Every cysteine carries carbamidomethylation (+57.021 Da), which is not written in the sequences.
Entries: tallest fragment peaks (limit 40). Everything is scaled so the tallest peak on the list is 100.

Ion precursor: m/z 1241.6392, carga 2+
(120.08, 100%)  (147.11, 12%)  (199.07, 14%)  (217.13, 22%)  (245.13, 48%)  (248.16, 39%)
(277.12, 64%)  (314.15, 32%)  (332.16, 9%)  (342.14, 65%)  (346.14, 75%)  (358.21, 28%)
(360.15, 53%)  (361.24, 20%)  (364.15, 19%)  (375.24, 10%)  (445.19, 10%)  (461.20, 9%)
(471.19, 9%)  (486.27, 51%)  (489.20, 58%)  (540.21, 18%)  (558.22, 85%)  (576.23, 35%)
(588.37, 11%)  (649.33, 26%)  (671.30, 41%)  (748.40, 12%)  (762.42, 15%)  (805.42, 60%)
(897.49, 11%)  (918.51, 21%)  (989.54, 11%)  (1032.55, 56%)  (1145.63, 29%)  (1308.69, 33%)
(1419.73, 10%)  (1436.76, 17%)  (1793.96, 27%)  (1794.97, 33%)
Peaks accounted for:
y1 +K: 147.11
y2 +T: 248.16
y3 +I: 361.24
y5 +NL: 588.37
y6 +C: 748.40
y7 +G: 805.42
y8 +L: 918.51
y9 +N: 1032.55
y10 +I: 1145.63
y11 +Y: 1308.69
y12 +Q: 1436.76
y15 +PFL: 1793.96
y15++: 897.49
b3 +[Gln->pyro-Glu]-QTF: 360.15
b4 +E: 489.20
b5 +S: 576.23
y12-NH3: 1419.73
b3-H2O: 342.14
b4-H2O: 471.19
b5-H2O: 558.22
b6-H2O: 671.30
a3: 332.16
a4: 461.20
internal-PF-CO: 217.13
internal-PF: 245.13
internal-FE: 277.12
internal-FES-H2O: 346.14
internal-LPF: 358.21
internal-FES: 364.15
internal-NLGC: 445.19
internal-PFLQ: 486.27
internal-PFLQY: 649.33
internal-PFLQYI: 762.42
imm. F: 120.08
y15 M+1: 1794.97
Matches:
  [Gln->pyro-Glu]-QTFESLPFLQYINLGCNLITK	99%
Molecular formula: C115H176N26O33S | Calculated monoisotopic mass: 2481.2614 Da | Precursor mass error: +1.0 ppm | Share of listed intensity explained: 93% | Bonds covered: 15 of 20 | Taxon: Homo sapiens | Measured neutral mass: 2481.264 Da | Residues whose order the peaks leave open: Q1-F3, P7-L9, N17-L18

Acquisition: Organism: Homo sapiens. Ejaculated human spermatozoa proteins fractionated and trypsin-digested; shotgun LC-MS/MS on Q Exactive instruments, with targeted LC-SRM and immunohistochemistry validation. Conditions of this sample: material: ejaculated spermatozoa. The peptides result from digestion with trypsin. MS2 fragmentation method: HCD.